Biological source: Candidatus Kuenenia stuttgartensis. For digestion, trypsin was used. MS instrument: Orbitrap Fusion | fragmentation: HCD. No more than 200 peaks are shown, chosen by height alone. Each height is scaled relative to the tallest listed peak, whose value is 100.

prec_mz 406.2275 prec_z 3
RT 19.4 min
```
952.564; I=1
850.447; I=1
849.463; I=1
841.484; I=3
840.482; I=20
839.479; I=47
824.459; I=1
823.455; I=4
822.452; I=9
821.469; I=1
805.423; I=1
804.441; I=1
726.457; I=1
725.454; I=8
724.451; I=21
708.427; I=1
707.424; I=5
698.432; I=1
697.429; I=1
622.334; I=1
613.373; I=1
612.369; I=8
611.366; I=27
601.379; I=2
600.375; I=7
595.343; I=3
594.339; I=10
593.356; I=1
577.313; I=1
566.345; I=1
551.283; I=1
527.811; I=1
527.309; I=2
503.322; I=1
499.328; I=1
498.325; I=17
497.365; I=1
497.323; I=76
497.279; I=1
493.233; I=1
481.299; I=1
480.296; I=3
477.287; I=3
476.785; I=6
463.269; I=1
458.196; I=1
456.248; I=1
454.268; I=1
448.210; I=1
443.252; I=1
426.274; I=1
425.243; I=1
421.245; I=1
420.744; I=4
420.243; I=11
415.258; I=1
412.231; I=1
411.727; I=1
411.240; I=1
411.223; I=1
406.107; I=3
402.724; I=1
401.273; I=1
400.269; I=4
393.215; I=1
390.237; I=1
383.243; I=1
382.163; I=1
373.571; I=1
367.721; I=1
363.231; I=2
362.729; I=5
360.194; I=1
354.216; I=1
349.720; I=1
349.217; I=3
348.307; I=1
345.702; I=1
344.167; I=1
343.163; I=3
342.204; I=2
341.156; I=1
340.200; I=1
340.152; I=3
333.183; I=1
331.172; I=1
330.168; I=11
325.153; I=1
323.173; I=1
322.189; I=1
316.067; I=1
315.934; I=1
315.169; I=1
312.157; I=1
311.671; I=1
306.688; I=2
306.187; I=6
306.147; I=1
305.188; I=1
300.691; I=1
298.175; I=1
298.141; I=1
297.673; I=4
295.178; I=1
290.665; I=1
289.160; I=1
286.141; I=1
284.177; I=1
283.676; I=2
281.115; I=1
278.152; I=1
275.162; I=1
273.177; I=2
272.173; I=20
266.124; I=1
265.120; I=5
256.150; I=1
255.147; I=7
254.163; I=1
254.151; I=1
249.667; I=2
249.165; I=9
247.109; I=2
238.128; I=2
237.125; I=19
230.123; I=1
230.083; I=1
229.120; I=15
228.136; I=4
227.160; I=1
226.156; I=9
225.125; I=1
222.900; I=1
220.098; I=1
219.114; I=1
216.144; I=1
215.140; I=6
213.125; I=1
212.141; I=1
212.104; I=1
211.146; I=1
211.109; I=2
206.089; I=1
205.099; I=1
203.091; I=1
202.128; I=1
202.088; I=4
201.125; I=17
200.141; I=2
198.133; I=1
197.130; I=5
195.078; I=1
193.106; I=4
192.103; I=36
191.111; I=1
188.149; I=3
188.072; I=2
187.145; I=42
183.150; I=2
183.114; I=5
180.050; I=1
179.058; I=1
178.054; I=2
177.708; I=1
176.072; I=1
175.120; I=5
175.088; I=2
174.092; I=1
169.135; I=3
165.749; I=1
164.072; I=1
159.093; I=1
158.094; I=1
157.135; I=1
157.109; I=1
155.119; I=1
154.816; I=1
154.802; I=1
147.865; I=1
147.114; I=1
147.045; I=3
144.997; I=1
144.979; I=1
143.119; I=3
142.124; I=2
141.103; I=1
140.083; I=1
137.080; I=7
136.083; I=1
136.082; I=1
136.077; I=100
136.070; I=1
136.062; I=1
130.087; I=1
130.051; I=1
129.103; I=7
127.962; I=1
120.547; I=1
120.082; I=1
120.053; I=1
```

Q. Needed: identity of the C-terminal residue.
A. It is arginine (R).

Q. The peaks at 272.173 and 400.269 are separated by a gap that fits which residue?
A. Taking the difference yields 128.096, in agreement with lysine (K), residue mass 128.095.

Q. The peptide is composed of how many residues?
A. The peptide has 10 residues.

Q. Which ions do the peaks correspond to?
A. 175.120: y1; 272.173: y2; 400.269: y3; 497.323: y4; 249.165: y4^2+; 611.366: y5; 306.187: y5^2+; 724.451: y6; 362.729: y6^2+; 839.479: y7; 420.243: y7^2+; 952.564: y8; 476.785: y8^2+; 527.309: y9^2+; 265.120: b2; 493.233: b4; 157.109: y1-18; 158.094: y1-17; 254.163: y2-18; 255.147: y2-17; 383.243: y3-17; 480.296: y4-17; 594.339: y5-17; 297.673: y5-17^2+; 707.424: y6-17; 354.216: y6-17^2+; 821.469: y7-18; 822.452: y7-17; 411.240: y7-18^2+; 411.727: y7-17^2+; 247.109: b2-18; 360.194: b3-18; 237.125: a2; 187.145: TI-28 internal; 197.130: TI-18 internal; 200.141: LN-28 internal; 201.125: ID-28 internal; 212.104: NP internal; 215.140: TI internal; 226.156: PK internal; 228.136: LN internal; 229.120: ID internal; 312.157: TID-18 internal; 330.168: TID internal; 340.200: NPK internal; 342.204: IDL internal; 343.163: DLN internal; 443.252: TIDL internal; 456.248: IDLN internal; 136.077: imm(Y); 137.080: imm(Y) isotope; 188.149: TI-28 internal isotope; 198.133: TI-18 internal isotope; 202.128: ID-28 internal isotope; 216.144: TI internal isotope; 227.160: PK internal isotope; 230.123: ID internal isotope; 238.128: a2 isotope; 249.667: y4^2+ isotope; 256.150: y2-17 isotope; 266.124: b2 isotope; 273.177: y2 isotope; 298.175: y5-17^2+ isotope; 306.688: y5^2+ isotope; 331.172: TID internal isotope; 344.167: DLN internal isotope; 363.231: y6^2+ isotope; 401.273: y3 isotope; 412.231: y7-17^2+ isotope; 420.744: y7^2+ isotope; 421.245: y7^2+ 2nd isotope; 477.287: y8^2+ isotope; 481.299: y4-17 isotope; 498.325: y4 isotope; 499.328: y4 2nd isotope; 527.811: y9^2+ isotope; 595.343: y5-17 isotope; 612.369: y5 isotope; 613.373: y5 2nd isotope; 708.427: y6-17 isotope; 725.454: y6 isotope; 726.457: y6 2nd isotope; 823.455: y7-17 isotope; 824.459: y7-17 2nd isotope; 840.482: y7 isotope; 841.484: y7 2nd isotope

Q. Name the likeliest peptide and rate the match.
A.
1. YTIDLNPKPR (0.99)

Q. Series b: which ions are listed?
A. b2 and b4.

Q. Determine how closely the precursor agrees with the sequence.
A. Expected m/z 406.2277; deviation -0.4 ppm.

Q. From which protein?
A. Conserved hypothetical (Monoheme) protein (KSMBR1_1462, Q1PZF0, Kuenenia stuttgartiensis), residues 67 to 76; number of other genes with the same peptide: 1.